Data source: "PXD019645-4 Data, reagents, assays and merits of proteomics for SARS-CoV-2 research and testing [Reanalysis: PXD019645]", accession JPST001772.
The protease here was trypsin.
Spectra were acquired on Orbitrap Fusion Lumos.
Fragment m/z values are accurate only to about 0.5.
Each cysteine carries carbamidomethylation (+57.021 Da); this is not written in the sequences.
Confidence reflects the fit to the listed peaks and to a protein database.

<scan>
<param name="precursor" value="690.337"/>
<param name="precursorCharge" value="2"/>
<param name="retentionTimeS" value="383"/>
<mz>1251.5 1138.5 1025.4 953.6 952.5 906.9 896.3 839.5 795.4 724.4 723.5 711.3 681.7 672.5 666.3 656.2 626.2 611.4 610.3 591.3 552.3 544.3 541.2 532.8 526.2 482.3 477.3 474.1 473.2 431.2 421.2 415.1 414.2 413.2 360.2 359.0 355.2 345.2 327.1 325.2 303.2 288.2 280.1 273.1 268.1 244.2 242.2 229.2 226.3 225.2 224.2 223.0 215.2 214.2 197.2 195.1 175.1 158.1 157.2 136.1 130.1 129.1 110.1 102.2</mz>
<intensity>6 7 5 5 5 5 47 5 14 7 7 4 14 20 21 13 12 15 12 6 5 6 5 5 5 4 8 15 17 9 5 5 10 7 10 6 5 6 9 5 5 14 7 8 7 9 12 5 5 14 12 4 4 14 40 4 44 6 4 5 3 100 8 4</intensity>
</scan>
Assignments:
175.1  y1
421.2  y3
552.3  y4
666.3  y5
795.4  y6
896.3  y7
1025.4  y8
1138.5  y9
1251.5  y10
626.2  y10^2+
242.2  b2
355.2  b3
157.2  y1-H2O
158.1  y1-NH3
273.1  y2-NH3
224.2  b2-H2O
225.2  b2-NH3
214.2  a2
681.7  p-H2O^2+
Top hit: KIIETENMMDR [99%]
Mods: none | Formula: C56H98N16O20S2 | Calculated mass: 1378.6585 Da | Explained intensity: 36% | Backbone bonds with an ion: 9 of 10